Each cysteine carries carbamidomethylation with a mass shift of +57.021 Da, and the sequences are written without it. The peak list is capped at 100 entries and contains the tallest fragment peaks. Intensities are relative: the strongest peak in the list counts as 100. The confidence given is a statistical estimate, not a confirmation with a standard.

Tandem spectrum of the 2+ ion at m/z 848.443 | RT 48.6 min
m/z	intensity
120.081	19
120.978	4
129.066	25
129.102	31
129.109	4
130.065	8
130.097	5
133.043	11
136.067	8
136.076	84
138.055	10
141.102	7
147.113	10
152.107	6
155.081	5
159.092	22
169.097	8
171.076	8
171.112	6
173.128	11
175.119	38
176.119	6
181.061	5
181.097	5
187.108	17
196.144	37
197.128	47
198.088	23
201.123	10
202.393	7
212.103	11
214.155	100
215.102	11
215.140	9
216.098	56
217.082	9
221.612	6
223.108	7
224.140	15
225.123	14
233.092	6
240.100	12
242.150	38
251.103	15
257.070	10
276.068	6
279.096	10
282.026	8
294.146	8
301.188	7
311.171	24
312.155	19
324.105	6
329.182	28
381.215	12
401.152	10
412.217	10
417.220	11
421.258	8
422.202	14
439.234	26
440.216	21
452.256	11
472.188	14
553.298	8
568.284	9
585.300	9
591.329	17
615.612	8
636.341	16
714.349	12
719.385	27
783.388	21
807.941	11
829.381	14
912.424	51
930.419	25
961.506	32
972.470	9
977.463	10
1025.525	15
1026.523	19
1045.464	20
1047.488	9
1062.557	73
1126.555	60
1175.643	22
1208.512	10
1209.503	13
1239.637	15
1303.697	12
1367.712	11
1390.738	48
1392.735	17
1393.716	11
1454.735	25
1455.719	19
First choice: QISQLTIEQSM[+15.9949]FVR
P(correct): 99%
Lower-ranked matches: -
Elemental formula: C73H122N20O24S
Explained intensity: 47%
Bond coverage: 10 of 13
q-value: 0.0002
Protein: VWFD domain-containing protein (RRG08_056551, A0AAE1CXK0)
Position in protein: 352-365
Species: Elysia crispata
Precursor neutral mass: 1694.871 Da
Identified fragments: 175.119 y1, 421.258 y3, 568.284 y4, 783.388 y6, 912.424 y7, 1025.525 y8, 1126.555 y9, 1239.637 y10, 1367.712 y11, 1454.735 y12, 242.150 b2, 329.182 b3, 591.329 y5-CH4SO, 719.385 y6-CH4SO, 961.506 y8-CH4SO, 1062.557 y9-CH4SO, 1175.643 y10-CH4SO, 1303.697 y11-CH4SO, 1390.738 y12-CH4SO, 224.140 b2-H2O, 225.123 b2-NH3, 311.171 b3-H2O, 312.155 b3-NH3, 439.234 b4-H2O, 440.216 b4-NH3, 553.298 b5-NH3, 214.155 a2, 301.188 a3, 120.081 F immonium, 1026.523 y8 13C

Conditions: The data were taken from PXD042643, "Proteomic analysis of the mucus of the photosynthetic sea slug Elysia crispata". The sample is from Elysia crispata. Recorded for this sample: material: mucus; time: adult. The proteins were cleaved with trypsin. How were the spectra acquired? On Q Exactive, using HCD.